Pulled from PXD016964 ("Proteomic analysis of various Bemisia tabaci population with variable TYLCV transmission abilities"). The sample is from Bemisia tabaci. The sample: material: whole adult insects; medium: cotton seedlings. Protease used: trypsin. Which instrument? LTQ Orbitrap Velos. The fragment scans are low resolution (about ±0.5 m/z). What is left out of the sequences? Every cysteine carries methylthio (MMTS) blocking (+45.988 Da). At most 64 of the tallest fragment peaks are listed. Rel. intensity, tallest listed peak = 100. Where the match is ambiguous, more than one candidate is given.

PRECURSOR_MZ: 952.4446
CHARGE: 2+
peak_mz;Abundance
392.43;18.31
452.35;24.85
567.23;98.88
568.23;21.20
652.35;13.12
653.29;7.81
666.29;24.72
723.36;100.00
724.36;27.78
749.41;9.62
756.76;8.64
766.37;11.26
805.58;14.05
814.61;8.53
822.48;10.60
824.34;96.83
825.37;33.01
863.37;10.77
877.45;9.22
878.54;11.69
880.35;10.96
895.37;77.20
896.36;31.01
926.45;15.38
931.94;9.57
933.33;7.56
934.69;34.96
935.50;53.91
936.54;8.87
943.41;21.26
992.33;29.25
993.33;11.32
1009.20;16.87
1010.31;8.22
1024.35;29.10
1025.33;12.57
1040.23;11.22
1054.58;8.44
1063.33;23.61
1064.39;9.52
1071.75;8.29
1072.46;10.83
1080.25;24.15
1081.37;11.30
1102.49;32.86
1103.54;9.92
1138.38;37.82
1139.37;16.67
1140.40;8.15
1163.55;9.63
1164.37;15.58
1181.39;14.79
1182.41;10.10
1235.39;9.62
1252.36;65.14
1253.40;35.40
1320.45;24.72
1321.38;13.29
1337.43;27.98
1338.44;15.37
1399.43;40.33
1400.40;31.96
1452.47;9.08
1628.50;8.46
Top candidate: YLDLFNNEATGVDNYR
Reliability: 0.99
Molecular formula: C84H122N22O29
Theoretical neutral mass: 1902.8748 Da
Precursor error: -0.1 ppm
Explained intensity: 80%
Source protein: Acidic leucine-rich nuclear phosphoprotein 32 family member A (BEMITA_LOCUS7845, A0A9P0ACN9)
Position in protein: 112-127
Measured neutral mass: 1902.875 Da
Order not shown by the fragments: Y1-L2, N14-R16
What each peak is:
  452.35 y3
  567.23 y4
  568.23 y4 isotope
  652.35 b5
  666.29 y5
  723.36 y6
  724.36 y6 isotope
  749.41 b6-NH3
  756.76 y13++
  766.37 b6
  814.61 y14++
  824.34 y7
  825.37 y7 isotope
  863.37 b7-NH3
  880.35 b7
  895.37 y8
  896.36 y8 isotope
  943.41 precursor-H2O++
  992.33 b8-NH3
  993.33 b8-NH3 isotope
  1009.20 b8
  1010.31 b8 isotope
  1024.35 y9
  1025.33 y9 isotope
  1063.33 b9-NH3
  1064.39 b9-NH3 isotope
  1080.25 b9
  1081.37 b9 isotope
  1138.38 y10
  1139.37 y10 isotope
  1163.55 b10-H2O
  1164.37 b10-NH3
  1181.39 b10
  1182.41 b10 isotope
  1235.39 y11-NH3
  1252.36 y11
  1253.40 y11 isotope
  1320.45 b12-NH3
  1321.38 b12-NH3 isotope
  1337.43 b12
  1338.44 b12 isotope
  1399.43 y12
  1400.40 y12 isotope
  1452.47 b13